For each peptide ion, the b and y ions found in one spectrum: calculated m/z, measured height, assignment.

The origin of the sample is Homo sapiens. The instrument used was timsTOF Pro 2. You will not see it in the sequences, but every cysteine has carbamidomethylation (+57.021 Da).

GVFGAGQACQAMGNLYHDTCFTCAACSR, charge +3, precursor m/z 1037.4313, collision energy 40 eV
m=1375.553 i=229 y24++
m=1340.035 i=634 y23++
m=1247.495 i=1000 y21++
m=1211.976 i=349 y20++
m=1132.433 i=623 y9
m=966.893 i=680 y16++
m=938.382 i=611 y15++
m=825.334 i=383 y7
m=824.819 i=789 y13++
m=688.341 i=251 b8
m=617.304 i=423 b7
m=617.244 i=394 y10++
m=564.256 i=491 y5
m=493.219 i=697 y4
m=489.246 i=337 b6
m=432.224 i=600 b5

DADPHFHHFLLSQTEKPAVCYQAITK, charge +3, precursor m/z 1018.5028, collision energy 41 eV
m=1278.688 i=569 y11
m=1150.593 i=503 y10
m=952.458 i=1000 b16++
m=862.438 i=825 y15++
m=823.889 i=299 b14++
m=820.337 i=336 b7
m=773.365 i=963 b13++
m=639.847 i=577 y11++
m=536.210 i=555 b5

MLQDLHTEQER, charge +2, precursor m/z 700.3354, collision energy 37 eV
m=1155.539 i=412 y9
m=1027.480 i=422 y8
m=912.453 i=745 y7
m=799.369 i=892 y6
m=738.360 i=657 b6
m=662.310 i=892 y5
m=601.301 i=941 b5
m=561.263 i=1000 y4
m=488.217 i=794 b4